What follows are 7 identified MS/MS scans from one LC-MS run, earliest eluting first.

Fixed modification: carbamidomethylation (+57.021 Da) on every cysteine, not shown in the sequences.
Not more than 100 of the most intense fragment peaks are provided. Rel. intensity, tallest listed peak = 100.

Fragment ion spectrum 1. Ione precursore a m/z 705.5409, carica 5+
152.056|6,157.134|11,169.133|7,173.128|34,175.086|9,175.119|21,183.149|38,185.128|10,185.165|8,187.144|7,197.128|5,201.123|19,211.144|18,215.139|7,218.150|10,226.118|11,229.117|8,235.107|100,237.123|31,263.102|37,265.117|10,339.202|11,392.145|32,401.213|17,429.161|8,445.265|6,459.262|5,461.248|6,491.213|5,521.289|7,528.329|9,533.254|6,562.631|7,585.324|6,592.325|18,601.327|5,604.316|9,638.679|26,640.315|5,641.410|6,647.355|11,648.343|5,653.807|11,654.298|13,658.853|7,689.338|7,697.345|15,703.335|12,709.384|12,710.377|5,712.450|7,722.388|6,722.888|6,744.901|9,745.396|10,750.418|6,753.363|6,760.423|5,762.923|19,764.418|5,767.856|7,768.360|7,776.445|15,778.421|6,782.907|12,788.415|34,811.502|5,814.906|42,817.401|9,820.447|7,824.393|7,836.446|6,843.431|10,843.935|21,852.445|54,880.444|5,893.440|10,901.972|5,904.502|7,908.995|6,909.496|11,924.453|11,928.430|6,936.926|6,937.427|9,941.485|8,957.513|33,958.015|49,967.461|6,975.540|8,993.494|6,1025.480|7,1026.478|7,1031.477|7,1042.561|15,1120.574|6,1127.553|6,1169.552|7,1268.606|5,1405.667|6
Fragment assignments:
ion	m/z
y1	175.12
a2	235.11
b2	263.10
b3	392.15
internal PEDS	429.16
b4	491.21
y4	521.29
y5-CH4SO	528.33
y5	592.33
y6-CH4SO	641.41
y7-CH4SO	712.45
y7	776.45
y15-CH4SO++	782.91
y15++	814.91
y8	904.50
y17-NH3++	924.45
y9	975.54
b29+++	1025.48
Leading candidate: DFEVIEGGPDRDITDHVPEDSPQAQALAAM[+15.9949]KR
P(correct): 90%
Could also be: none
Theoretical neutral mass: 3522.6685 Da
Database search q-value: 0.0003
Source protein: Transporter, Tim44 family (SPO3886, Q5LLN6)
Observed mass: 3522.668 Da

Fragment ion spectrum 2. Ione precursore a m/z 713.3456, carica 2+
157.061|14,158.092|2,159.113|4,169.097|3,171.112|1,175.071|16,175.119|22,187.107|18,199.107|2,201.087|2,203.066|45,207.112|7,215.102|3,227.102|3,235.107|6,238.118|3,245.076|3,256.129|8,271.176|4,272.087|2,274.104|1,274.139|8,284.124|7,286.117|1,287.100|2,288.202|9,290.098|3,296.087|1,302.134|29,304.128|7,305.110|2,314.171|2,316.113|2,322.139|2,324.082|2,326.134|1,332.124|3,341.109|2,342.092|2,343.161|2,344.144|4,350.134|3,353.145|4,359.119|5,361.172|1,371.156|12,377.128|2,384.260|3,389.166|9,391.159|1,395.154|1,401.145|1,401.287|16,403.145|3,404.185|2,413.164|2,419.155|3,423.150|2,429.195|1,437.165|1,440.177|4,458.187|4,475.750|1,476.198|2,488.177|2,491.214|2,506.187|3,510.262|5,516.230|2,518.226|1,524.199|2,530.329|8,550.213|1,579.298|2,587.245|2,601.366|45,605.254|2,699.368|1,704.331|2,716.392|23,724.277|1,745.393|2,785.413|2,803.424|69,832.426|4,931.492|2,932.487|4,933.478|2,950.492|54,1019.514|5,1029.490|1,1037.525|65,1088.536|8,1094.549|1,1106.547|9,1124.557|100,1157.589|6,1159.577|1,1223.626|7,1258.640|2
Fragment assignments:
ion	m/z
y1-NH3	158.09
internal VS-CO	159.11
internal VS-H2O	169.10
a2	175.07
y1	175.12
internal VS	187.11
internal AE	201.09
b2	203.07
internal SF-CO	207.11
internal DV	215.10
internal SF	235.11
y2-NH3	271.18
internal SDA	274.10
a3	274.14
b3-H2O	284.12
y2	288.20
b3	302.13
internal SSF-H2O	304.13
internal AEL	314.17
internal DAE	316.11
internal SSF	322.14
internal FSD-H2O	332.12
internal FSD	350.13
a4	361.17
b4-H2O	371.16
y3-NH3	384.26
b4	389.17
y3	401.29
internal SDAE	403.15
internal DAEL	429.20
internal SFSD	437.17
b5-H2O	458.19
y8++	475.75
b5	476.20
y9-H2O++	510.26
y4	530.33
y5	601.37
b6-H2O	605.25
y6-NH3	699.37
y6	716.39
y7-H2O	785.41
y7	803.42
y8-H2O	932.49
y8	950.49
y9-H2O	1019.51
y9	1037.53
y10-H2O	1106.55
y10	1124.56
y11	1223.63
Leading candidate: SDVSSFSDAELLR
P(correct): 99%
Could also be: none
Theoretical neutral mass: 1424.6783 Da
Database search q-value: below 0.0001
Source protein: inorganic diphosphatase (ppaC, Q5LNQ6)
Observed mass: 1424.677 Da
Likely interfering peptide: IGGDGFSFVTPEVSGAENARK (3+, m/z 713.35): b2 171.11, b4 343.16, y7 745.39, y8 832.43, y9 931.49, y11 1157.59, y12 1258.64

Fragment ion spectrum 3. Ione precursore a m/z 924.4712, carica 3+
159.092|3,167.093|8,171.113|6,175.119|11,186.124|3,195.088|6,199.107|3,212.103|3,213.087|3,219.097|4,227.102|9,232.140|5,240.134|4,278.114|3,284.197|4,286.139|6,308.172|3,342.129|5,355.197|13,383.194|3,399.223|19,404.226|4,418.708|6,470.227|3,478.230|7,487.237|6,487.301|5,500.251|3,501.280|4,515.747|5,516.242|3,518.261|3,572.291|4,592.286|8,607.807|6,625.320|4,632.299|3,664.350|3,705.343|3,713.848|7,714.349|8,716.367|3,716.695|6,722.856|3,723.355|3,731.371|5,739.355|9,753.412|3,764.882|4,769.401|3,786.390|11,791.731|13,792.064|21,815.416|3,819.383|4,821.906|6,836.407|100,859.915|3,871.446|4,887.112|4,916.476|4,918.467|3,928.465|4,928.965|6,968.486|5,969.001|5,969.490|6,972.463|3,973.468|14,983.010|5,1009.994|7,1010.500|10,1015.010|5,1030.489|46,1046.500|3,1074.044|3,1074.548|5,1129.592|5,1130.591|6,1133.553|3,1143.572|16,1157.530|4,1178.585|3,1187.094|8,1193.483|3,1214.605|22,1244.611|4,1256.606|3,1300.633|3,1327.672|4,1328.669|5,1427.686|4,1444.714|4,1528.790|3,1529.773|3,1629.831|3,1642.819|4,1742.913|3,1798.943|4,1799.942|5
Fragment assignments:
ion	m/z
internal GH-CO	167.09
b2	171.11
y1	175.12
internal GH	195.09
internal PE-CO	199.11
internal DP	213.09
internal PE	227.10
internal YN	278.11
b3	284.20
internal GID	286.14
internal IGH	308.17
internal DPE	342.13
internal PEK	355.20
internal GIDP	383.19
b4	399.22
y4	404.23
y8++	418.71
internal DPEK	470.23
y9-H2O++	478.23
y9++	487.24
y10++	515.75
internal PEKY	518.26
y11++	572.29
y6	592.29
y12++	607.81
b6	625.32
internal PEKYN	632.30
y13++	664.35
b14-H2O++	713.85
b14-NH3++	714.35
b14++	722.86
b14++ M+1	723.36
internal PEKYNV	731.37
y7	739.36
b7	753.41
y16++	764.88
y8-NH3	819.38
y17++	821.91
y8	836.41
b8	916.48
prec-H2O+++	918.47
y19++	928.47
y19++ M+1	928.97
y9	973.47
y20++	1009.99
y20++ M+1	1010.50
y10	1030.49
y21++	1074.04
y21++ M+1	1074.55
b10	1129.59
b10 M+1	1130.59
y11	1143.57
y23-NH3++	1178.59
y23++	1187.09
y12	1214.61
y24++	1244.61
b14-NH3	1427.69
b14	1444.71
y17	1642.82
b18	1798.94
b18 M+1	1799.94
Leading candidate: LGIDPEKYNVNGGSIAIGHPFGMTGAR
P(correct): 99%
Could also be: none
Theoretical neutral mass: 2770.3861 Da
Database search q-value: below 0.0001
Source protein: acetyl-CoA C-acyltransferase (SPO0773, Q5LVC9)
Observed mass: 2770.392 Da

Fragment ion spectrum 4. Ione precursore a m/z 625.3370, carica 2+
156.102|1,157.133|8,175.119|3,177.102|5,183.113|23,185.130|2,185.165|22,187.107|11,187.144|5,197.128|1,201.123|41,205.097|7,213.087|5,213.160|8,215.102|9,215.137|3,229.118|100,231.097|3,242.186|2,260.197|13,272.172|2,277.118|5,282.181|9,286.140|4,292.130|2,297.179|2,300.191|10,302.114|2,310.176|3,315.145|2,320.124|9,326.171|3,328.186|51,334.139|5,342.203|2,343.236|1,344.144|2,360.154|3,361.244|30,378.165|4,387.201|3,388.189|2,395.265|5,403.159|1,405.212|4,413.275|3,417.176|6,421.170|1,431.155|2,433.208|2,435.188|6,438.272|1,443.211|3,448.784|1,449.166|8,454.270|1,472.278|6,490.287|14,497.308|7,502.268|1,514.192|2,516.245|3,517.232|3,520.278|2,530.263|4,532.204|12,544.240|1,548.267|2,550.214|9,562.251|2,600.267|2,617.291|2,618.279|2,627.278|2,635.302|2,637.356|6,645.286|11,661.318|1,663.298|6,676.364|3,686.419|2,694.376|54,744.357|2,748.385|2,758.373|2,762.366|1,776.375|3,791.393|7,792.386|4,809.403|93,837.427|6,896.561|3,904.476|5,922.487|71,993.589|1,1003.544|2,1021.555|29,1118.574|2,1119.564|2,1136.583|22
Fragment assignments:
ion	m/z
internal GF-CO	177.10
internal VL-CO	185.17
internal DV-CO	187.11
internal TL-CO	187.14
internal TL-H2O	197.13
a2	201.12
internal GF	205.10
internal ET-H2O	213.09
internal VL	213.16
internal DV	215.10
internal TL	215.14
b2	229.12
internal ET	231.10
y2-H2O	242.19
y2	260.20
internal FE	277.12
internal LDG	286.14
a3	300.19
b3-H2O	310.18
internal DGF	320.12
b3	328.19
internal GFE	334.14
y3-H2O	343.24
internal FET-H2O	360.15
y3	361.24
internal FET	378.17
internal LDGF	433.21
internal GFET	435.19
internal DVLD	443.21
internal DGFE	449.17
y4-H2O	472.28
y4	490.29
y5	637.36
y6-H2O	676.36
y6	694.38
y7-H2O	791.39
y7	809.40
y8-H2O	904.48
y8	922.49
y9-H2O	1003.54
y9	1021.56
y10-H2O	1118.57
y10-NH3	1119.56
y10	1136.58
Leading candidate: LDVLDGFETLK
P(correct): 99%
Could also be: none
Theoretical neutral mass: 1248.6602 Da
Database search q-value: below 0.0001
Source protein: Adenylosuccinate synthetase (purA, Q5LTU4)
Observed mass: 1248.659 Da

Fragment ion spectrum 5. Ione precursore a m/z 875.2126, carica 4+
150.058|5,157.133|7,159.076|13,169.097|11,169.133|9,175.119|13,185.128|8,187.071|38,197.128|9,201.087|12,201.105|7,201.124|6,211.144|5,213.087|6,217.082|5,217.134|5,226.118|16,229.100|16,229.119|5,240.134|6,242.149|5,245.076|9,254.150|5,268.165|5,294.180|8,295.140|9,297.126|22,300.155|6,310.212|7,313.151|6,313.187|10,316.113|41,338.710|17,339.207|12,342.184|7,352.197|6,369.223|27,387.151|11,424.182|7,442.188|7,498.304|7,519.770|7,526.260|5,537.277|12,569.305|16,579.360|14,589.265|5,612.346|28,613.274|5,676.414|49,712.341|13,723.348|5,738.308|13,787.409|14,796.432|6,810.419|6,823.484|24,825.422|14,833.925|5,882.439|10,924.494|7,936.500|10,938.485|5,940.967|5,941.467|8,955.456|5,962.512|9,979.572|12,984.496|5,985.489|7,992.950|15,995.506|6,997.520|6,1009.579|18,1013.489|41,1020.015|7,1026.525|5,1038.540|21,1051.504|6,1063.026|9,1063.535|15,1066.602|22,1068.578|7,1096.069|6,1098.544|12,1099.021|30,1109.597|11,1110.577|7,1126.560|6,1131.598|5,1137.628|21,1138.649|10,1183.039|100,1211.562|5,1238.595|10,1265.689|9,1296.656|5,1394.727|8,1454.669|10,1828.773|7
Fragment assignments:
ion	m/z
a2	159.08
y1	175.12
b2	187.07
internal PAA	240.13
internal AAV	242.15
internal AVE	300.16
b3	316.11
y6++	338.71
internal PMI	342.18
y3-NH3	352.20
y3	369.22
b4	387.15
y5	579.36
internal PAKFPA	612.35
y6	676.41
y31++++	796.43
y7	823.48
b28+++	941.47
y9	979.57
b10	1013.49
y10	1066.60
y11	1137.63
y12	1265.69
y13	1394.73
Leading candidate: ADEAPMITLATAHPAKFPAAVEQASGVFPPLPPR
P(correct): 90%
Could also be: none
Theoretical neutral mass: 3496.8177 Da
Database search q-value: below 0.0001
Source protein: Threonine synthase (thrC, Q5LNY2)
Observed mass: 3496.821 Da
Likely interfering peptide: VDGGFHVLGMPQSEFM (2+, m/z 875.90): y1 150.06, y2 297.13, b6 613.27, b7 712.34, y6 738.31, b8 825.42, b12 1238.60, b14 1454.67

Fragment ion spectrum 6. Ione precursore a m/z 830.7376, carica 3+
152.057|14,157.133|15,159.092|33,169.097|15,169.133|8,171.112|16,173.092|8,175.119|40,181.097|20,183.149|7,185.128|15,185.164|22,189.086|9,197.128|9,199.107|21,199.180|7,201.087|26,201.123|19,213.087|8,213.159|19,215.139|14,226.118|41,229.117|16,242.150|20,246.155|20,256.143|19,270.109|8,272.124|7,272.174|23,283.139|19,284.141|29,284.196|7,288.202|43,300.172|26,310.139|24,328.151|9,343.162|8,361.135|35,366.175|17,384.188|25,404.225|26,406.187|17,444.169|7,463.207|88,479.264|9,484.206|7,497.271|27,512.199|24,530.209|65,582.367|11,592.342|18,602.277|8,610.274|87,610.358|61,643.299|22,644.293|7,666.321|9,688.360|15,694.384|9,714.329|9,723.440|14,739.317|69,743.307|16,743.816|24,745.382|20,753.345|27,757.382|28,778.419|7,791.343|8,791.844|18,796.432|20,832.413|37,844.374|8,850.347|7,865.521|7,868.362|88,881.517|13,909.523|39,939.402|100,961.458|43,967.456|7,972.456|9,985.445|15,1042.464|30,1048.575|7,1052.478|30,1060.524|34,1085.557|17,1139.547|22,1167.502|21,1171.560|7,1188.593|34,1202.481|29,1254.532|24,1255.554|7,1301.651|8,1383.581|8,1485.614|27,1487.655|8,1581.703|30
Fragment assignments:
ion	m/z
immonium W	159.09
y1	175.12
y2	246.16
a2	272.17
internal PQG	283.14
b2	300.17
internal PTE-H2O	310.14
internal PTE	328.15
internal PQGT	384.19
y3	406.19
y4	463.21
internal PQGTL	497.27
internal PTESD	530.21
y5	610.27
internal PQGTLL	610.36
b6-NH3	666.32
y6	739.32
b7-H2O	778.42
y14++	791.34
b7	796.43
y7-H2O	850.35
y7	868.36
a8	881.52
b8	909.52
y8	939.40
y9	1052.48
y10	1167.50
y11	1254.53
y12	1383.58
y14	1581.70
Leading candidate: IWPQGTLLPTESDLAEEFGCAR
P(correct): 99%
Could also be: none
Theoretical neutral mass: 2489.1897 Da
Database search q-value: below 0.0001
Source protein: Transcriptional regulator, GntR family (SPO1369, Q5LTP4)
Observed mass: 2489.191 Da

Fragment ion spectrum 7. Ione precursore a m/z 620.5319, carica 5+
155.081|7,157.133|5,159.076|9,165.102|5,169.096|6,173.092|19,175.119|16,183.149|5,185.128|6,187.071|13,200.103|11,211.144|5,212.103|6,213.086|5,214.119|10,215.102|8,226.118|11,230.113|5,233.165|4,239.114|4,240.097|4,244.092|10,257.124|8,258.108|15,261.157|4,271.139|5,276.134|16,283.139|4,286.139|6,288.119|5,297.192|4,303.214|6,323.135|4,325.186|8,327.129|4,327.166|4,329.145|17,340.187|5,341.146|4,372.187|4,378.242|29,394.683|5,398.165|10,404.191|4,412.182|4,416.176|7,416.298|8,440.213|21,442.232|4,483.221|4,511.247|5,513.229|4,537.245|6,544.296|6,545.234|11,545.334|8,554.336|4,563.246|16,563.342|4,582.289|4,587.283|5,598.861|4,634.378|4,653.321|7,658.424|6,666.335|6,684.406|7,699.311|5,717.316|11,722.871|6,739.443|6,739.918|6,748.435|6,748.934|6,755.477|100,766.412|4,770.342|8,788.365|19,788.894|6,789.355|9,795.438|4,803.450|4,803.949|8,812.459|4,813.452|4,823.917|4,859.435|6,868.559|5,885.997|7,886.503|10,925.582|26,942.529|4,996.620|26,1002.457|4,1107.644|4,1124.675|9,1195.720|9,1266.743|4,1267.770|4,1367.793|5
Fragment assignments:
ion	m/z
b2-H2O	155.08
internal AL-CO	157.13
internal AD-CO	159.08
b2	173.09
y1	175.12
internal IP-CO	183.15
internal AL	185.13
internal AD	187.07
internal AQ	200.10
internal IP	211.14
internal QT-H2O	212.10
internal AAA	214.12
internal VD	215.10
internal PGA	226.12
internal QT	230.11
internal LF-CO	233.17
internal ADG	244.09
internal QQ	257.12
internal DAA	258.11
internal LF	261.16
internal AAQ	271.14
internal FQ	276.13
internal AVD	286.14
b3	288.12
y2	303.21
internal PGAV	325.19
b4-H2O	327.13
internal DAAA	329.15
internal PLE	340.19
internal QTAA	372.19
y6++	378.24
b5-H2O	398.17
internal FQQ	404.19
b5	416.18
y3	416.30
internal PGAVD	440.21
internal PGAVDA	511.25
b6-H2O	545.23
y4	545.33
y10-NH3++	554.34
b6	563.25
y5	658.42
y13++	684.41
b8-H2O	699.31
b8	717.32
y14-NH3++	739.92
y14++	748.44
y14++ M+1	748.93
y6	755.48
b9-H2O	770.34
b9	788.37
y15-H2O++	803.45
y15-NH3++	803.95
y15++	812.46
y7	868.56
y16++	886.00
y16++ M+1	886.50
y8	925.58
y17++	942.53
y9	996.62
b11	1002.46
y10-NH3	1107.64
y10	1124.68
y11	1195.72
y12	1266.74
y13	1367.79
Leading candidate: TADGAFPGAVDAAALFQQTAAQAGIPLEIKR
P(correct): 99%
Could also be: none
Theoretical neutral mass: 3097.6196 Da
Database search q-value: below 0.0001
Source protein: Peptide/nickel/opine uptake family ABC transporter, periplasmic substrate-binding protein (SPO2995, Q5LP55)
Observed mass: 3097.623 Da

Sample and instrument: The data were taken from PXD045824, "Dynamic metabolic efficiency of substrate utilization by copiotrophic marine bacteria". Species in the dataset: Alteromonas macleodii and Ruegeria pomeroyi DSS-3. Sample details: strain: DSS-3; material: cells; medium: glucose + acetate. Digestion was done with trypsin. What were the spectra measured on? Orbitrap Fusion.